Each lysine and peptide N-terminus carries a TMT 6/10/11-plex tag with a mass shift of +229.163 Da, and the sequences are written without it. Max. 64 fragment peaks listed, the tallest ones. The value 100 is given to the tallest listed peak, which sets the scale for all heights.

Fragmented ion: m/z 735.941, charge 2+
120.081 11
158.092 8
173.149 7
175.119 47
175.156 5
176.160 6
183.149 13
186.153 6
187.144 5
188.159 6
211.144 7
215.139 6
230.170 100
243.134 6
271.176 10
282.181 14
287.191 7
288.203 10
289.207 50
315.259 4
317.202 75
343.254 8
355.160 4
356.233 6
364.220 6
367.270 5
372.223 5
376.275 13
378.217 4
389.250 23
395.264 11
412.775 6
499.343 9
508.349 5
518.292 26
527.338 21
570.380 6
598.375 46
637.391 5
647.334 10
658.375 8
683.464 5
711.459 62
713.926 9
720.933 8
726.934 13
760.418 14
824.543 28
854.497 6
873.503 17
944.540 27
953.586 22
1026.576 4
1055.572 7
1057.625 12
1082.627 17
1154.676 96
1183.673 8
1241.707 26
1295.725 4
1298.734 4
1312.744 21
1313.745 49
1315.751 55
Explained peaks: y1-NH3 = 158.092, y1 = 175.119, internal PL-CO = 183.149, internal TL-CO = 187.144, internal PL = 211.144, internal TL = 215.139, whole tag = 230.170, internal IE = 243.134, y2-NH3 = 271.176, internal PLA = 282.181, y2 = 288.203, a1 = 289.207, b1 = 317.202, y3-NH3 = 372.223, y3 = 389.250, internal PLAL = 395.264, a3 = 499.343, internal PLALI = 508.349, y4 = 518.292, b3 = 527.338, a4 = 570.380, b4 = 598.375, internal PLALIE = 637.391, y5 = 647.334, a5 = 683.464, b5 = 711.459, precursor-H2O++ = 726.934, y6 = 760.418, b6 = 824.543, y7 = 873.503, y8 = 944.540, b7 = 953.586, y9 = 1057.625, b8 = 1082.627, y10 = 1154.676, b9 = 1183.673
Sequence: SPLALIEETLR
Match probability: 99%
Close rivals: nothing close
PTMs: only the fixed ones; Elemental formula: C63[13C]4H116N15[15N]O20; Stretches of unproven order: none

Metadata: In terms of species, the sample is from Drosophila melanogaster. The study asks how the skeletal muscle proteome of Drosophila changes with age, as part of work on the ubiquitin-conjugating enzyme UBE2D/eff in proteostasis. Thoraces from young (1-week) and old (8-week) male w1118 flies (5 biological replicates each) were TMT-labelled, pooled and fractionated, so every run holds all samples. Recorded for this sample: run type: fraction series; strain: w1118; material: thorax (skeletal muscle), male; mixed conditions: age 1 week and 8 weeks; fraction: 6. Enzymatic digestion was performed using trypsin. The measurements used Orbitrap Fusion as the mass spectrometer and HCD for fragmentation.